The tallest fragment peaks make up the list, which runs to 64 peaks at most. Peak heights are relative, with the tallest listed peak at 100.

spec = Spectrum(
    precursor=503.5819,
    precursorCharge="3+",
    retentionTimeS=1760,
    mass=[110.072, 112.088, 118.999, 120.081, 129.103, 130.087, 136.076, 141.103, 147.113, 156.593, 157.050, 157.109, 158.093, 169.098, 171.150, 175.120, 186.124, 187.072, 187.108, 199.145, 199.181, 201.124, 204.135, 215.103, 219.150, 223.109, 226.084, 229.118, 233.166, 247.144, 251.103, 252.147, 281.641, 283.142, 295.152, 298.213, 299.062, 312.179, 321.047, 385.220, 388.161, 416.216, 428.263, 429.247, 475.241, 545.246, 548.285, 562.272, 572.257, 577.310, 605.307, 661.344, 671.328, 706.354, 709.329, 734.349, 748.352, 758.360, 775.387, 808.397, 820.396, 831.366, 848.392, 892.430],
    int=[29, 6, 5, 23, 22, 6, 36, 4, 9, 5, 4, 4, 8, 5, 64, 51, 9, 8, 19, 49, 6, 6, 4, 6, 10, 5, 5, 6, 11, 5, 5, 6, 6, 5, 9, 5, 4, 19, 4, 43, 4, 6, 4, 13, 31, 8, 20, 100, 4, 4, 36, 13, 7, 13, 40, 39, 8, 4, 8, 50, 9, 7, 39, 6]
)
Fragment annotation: y1 = 175.12, y2 = 312.18, y2(2+) = 156.59, y3 = 475.24, y4 = 562.27, y4(2+) = 281.64, y5 = 661.34, y6 = 775.39, b3 = 385.22, b4 = 548.29, b5 = 605.31, b6 = 734.35, b7 = 848.39, y1-H2O = 157.11, y1-NH3 = 158.09, y2-NH3 = 295.15, y4-NH3 = 545.25, y6-NH3 = 758.36, b7-NH3 = 831.37, a5 = 577.31, a6 = 706.35, a7 = 820.40, int. VS-H2O = 169.10, int. GE = 187.07, int. VS = 187.11, int. ID-CO = 201.12, int. SY-CO = 223.11, int. ID = 229.12, int. SY = 251.10, int. SYH = 388.16, imm(H) = 110.07, imm(R-NH3) = 112.09, imm(Y) = 136.08
Interpretation: RIDYGENVSYHR
Confidence in the match: 99%
Mass error: +4.7 ppm | Bonds covered: 9 of 11 | Measured neutral mass: 1507.724 Da | Stretches of unproven order: R1-D3

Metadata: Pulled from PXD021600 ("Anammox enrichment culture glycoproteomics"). Organisms in this study: Candidatus Kuenenia stuttgartensis and Candidatus Brocadia sapporoensis. Recorded for this sample: material: enrichment culture biomass. Proteins were cut into peptides with trypsin. MS2 spectra: HCD, acquired on Q Exactive.